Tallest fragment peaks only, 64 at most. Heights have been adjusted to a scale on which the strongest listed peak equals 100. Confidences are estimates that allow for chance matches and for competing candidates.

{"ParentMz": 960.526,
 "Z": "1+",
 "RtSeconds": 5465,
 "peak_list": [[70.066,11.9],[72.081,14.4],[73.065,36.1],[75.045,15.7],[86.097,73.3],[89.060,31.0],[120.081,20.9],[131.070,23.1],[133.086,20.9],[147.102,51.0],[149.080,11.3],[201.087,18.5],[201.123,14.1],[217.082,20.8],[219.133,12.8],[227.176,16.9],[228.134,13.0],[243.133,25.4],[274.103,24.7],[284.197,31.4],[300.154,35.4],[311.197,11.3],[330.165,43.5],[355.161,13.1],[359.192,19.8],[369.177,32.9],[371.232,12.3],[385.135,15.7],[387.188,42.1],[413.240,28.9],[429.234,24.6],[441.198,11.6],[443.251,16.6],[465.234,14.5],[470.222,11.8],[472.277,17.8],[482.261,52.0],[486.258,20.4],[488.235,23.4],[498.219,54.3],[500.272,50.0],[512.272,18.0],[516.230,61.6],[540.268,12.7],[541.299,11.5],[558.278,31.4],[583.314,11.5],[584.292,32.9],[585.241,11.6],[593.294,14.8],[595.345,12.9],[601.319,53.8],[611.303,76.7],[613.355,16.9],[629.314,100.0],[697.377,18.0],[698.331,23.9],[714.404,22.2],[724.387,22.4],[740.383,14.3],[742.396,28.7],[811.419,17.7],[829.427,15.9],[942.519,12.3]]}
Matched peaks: 219.133 = y2; 243.133 = b2; 330.165 = b3; 516.230 = b5; 629.314 = b6; 742.396 = b7; 829.427 = b8; 201.123 = y2-H2O; 613.355 = y6-H2O; 441.198 = b4-H2O; 498.219 = b5-H2O; 611.303 = b6-H2O; 724.387 = b7-H2O; 811.419 = b8-H2O; 488.235 = a5; 601.319 = a6; 714.404 = a7; 942.519 = precursor-H2O; 274.103 = internal SEG; 284.197 = internal GLL; 300.154 = internal EGL; 387.188 = internal SEGL; 413.240 = internal EGLL; 86.097 = immonium L/I
Possible sequences:
* IESEGLLSL, probability 99%
Elemental formula: C42H73N9O16
Calculated mass: 959.5175 Da
Explained intensity: 51%
Backbone bonds with an ion: 6 of 8
Taxon: Homo sapiens
Measured neutral mass: 959.519 Da
Residues the ladder does not order: I1-E2, E4-G5

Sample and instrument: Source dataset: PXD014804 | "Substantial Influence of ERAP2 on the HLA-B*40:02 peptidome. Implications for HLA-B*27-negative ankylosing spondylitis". The sample originates from Homo sapiens. Conditions of this sample: strain: HMy2.C1R transfected with HLA-B*40:02; material: B lymphoblastoid cells; extract: HLA class I-bound peptides (W6/32 immunoaffinity, acid elution). The samples were not digested with a protease. Instrument = Q Exactive; fragmentation = HCD.